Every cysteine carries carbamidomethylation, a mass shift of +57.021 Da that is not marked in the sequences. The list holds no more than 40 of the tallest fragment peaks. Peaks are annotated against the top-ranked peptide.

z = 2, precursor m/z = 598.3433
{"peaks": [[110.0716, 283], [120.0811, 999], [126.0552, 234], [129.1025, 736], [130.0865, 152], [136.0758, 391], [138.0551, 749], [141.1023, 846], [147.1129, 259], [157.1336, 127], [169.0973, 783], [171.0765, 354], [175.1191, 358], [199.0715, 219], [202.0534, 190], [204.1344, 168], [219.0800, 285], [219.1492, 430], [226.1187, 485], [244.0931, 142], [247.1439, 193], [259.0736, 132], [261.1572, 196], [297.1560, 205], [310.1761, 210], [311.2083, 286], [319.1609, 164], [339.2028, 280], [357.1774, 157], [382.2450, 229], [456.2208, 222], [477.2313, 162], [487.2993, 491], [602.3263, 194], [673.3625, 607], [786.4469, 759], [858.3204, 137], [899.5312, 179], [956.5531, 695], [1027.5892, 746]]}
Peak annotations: 175.1191 (y1 +R), 487.2993 (y4 +QLA), 602.3263 (y5 +D), 673.3625 (y6 +A), 786.4469 (y7 +L), 899.5312 (y8 +L), 956.5531 (y9 +G), 1027.5892 (y10 +A), 169.0973 (b2 +AP), 297.1560 (b4 +AG), 141.1023 (a2), 226.1187 (int. PAG), 244.0931 (int. DQ), 339.2028 (int. PAGL), 357.1774 (int. DQL)
Interpretation: APAGLLADQLAR
Confidence: firm
Next best: none close
PTMs: none | Elemental formula: C52H90N16O16 | Matched intensity: 48% | Bonds covered: 8 of 11 | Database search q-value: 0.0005 | Residues the ladder does not order: A1-P2, Q9-A11

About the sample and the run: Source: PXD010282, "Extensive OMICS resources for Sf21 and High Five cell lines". Species listed for the study: Spodoptera frugiperda and Trichoplusia ni. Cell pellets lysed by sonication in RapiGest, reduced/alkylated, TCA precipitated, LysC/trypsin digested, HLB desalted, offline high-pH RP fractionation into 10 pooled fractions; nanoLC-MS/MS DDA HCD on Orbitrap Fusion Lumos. The sample: strain: Sf21; material: cells; extract: tryptic peptides, high pH reversed-phase prefractionated; method: MaxQuant Andromeda peak list, HCD FTMS. Proteolysis was carried out with trypsin. Note that fragments of known charge are reported as if singly charged.